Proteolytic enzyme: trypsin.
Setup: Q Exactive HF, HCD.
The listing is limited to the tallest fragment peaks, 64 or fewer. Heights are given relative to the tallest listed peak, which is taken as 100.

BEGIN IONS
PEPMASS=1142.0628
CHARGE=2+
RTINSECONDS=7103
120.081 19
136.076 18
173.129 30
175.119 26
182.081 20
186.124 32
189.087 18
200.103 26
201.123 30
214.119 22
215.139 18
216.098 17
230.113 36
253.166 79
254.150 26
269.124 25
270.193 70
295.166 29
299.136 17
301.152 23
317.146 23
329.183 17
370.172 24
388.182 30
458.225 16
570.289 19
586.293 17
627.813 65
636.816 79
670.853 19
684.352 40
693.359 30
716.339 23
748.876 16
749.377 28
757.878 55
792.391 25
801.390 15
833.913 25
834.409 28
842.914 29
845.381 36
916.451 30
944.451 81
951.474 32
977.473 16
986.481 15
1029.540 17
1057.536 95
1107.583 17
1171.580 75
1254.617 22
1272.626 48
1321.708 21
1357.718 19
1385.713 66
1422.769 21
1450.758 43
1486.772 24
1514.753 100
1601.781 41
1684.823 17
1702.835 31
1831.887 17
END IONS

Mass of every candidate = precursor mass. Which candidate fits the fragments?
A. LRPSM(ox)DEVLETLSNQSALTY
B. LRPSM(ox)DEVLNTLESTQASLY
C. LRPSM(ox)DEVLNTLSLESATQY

B. Matched b and y ions by option: 8 for A, 19 for B and 12 for C.

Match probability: 98%
Assignments: 182.08 (y1+), 295.17 (y2+), 270.19 (b2+), 716.34 (b6+), 845.38 (b7+), 944.45 (b8+), 1057.54 (b9+), 1171.58 (b10+), 586.29 (b10++), 1272.63 (b11+), 636.82 (b11++), 1385.71 (b12+), 693.36 (b12++), 1514.75 (b13+), 757.88 (b13++), 1601.78 (b14+), 801.39 (b14++), 1702.84 (b15+), 951.47 (b17++), 253.17 (b2-NH3+), 1107.58 (b10-CH4SO+), 1254.62 (b11-H2O+), 627.81 (b11-H2O++), 1321.71 (b12-CH4SO+), 684.35 (b12-H2O++), 1450.76 (b13-CH4SO+), 748.88 (b13-H2O++), 792.39 (b14-H2O++), 1684.82 (b15-H2O+), 842.91 (b15-H2O++), 916.45 (a8+), 1029.54 (a9+), 1357.72 (a12+), 173.13 (int SL-CO), 189.09 (int ST), 200.10 (int QA), 201.12 (int SL), 215.14 (int TL), 216.10 (int NT), 230.11 (int TQ), 299.14 (int STQ-H2O), 301.15 (int TQA), 317.15 (int STQ), 329.18 (int LNT), 388.18 (int STQA), 458.23 (int NTLE), 136.08 (immonium Y), 749.38 (b13-H2O++ isotope)